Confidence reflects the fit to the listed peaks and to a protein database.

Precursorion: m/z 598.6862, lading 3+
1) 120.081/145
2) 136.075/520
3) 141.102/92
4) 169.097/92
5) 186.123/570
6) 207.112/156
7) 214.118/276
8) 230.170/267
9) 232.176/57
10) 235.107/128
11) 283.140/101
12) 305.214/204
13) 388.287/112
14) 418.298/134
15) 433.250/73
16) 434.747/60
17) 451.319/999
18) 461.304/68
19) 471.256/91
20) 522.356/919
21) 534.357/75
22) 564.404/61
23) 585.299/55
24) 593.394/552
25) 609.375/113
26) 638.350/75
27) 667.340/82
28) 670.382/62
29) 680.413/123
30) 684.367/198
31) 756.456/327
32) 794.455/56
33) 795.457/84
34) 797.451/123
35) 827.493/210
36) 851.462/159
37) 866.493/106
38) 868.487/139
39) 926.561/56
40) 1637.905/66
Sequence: NVSLGNVLAVAYAAK(tmtpro) - 99%
Modified residues: a TMTpro tag on K15 | Formula: C75[13C]7H137N19[15N]2O23 | Theoretical neutral mass: 1793.0372 Da | Intensity explained: 75% | Bond coverage: 11 of 14 | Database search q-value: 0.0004 | Precursor neutral mass: 1793.037 Da
Fragment annotation: 451.32 [y1], 522.36 [y2], 186.12 [a2], 593.39 [y3], 136.08 [immonium Y], 756.46 [y4], 214.12 [b2], 827.49 [y5], 305.21 [intact tag], 684.37 [b7], 851.46 [b9-17], 207.11 [int(AY-28)], 868.49 [b9], 235.11 [int(AY)], 797.45 [b8], 283.14 [b3-18], 471.26 [b5], 667.34 [b7-17], 926.56 [y6], 585.30 [b6]

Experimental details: Sample source (organism): Mus musculus. Experimental condition: material: chondrocytes; extract: total protein (unenriched); fraction: 01. The peptides result from digestion with trypsin. Analysis was carried out on Orbitrap Fusion Lumos.